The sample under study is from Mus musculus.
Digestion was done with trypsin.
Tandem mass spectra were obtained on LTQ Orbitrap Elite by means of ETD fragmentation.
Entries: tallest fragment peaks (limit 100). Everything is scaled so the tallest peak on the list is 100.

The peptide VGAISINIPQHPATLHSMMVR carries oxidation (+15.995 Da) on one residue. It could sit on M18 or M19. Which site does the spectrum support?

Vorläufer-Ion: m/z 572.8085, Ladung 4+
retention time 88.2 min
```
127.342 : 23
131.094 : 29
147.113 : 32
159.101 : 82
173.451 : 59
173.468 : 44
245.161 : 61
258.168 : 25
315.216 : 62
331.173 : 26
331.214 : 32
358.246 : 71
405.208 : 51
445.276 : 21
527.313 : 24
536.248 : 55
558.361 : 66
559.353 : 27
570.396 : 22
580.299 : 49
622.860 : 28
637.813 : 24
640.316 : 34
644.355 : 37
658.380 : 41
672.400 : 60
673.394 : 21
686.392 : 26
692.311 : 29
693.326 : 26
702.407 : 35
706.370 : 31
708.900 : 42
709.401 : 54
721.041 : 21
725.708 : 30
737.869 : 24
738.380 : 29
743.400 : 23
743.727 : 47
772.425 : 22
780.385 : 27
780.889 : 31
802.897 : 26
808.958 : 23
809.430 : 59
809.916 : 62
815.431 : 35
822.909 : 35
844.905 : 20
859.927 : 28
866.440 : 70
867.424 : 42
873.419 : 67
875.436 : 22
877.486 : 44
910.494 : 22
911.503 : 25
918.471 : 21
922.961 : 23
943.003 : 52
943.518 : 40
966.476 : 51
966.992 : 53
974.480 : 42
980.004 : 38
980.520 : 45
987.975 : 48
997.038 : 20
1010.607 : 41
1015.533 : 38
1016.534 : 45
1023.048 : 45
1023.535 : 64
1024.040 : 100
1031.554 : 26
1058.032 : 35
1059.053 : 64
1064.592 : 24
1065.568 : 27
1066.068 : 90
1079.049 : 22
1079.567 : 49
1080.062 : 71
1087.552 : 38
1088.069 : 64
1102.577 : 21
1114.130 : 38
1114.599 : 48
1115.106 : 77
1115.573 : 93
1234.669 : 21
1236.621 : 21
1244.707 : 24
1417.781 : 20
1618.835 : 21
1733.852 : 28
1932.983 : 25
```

For z3 at 405.208 and c18^2 at 943.003, M19 gives a match and placement on M18 gives none. Answer: M19 (VGAISINIPQHPATLHSMM[Oxidation]VR).

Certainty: 95%
Interpreted peaks:
159.101,z1
245.161,c3
258.168,z2
358.246,c4
405.208,z3
445.276,c5
536.248,z4
558.361,c6
622.860,c12^2
640.316,z11^2
658.380,c13^2
672.400,c7
708.900,c14^2
709.401,c14^2+i
866.440,z15^2
873.419,z7
877.486,c17^2
922.961,z16^2
943.003,c18^2
966.476,z17^2
974.480,z8
1010.607,c10
1016.534,c19^2
1023.048,z18^2
1066.068,c20^2
1244.707,c12
1932.983,z17+H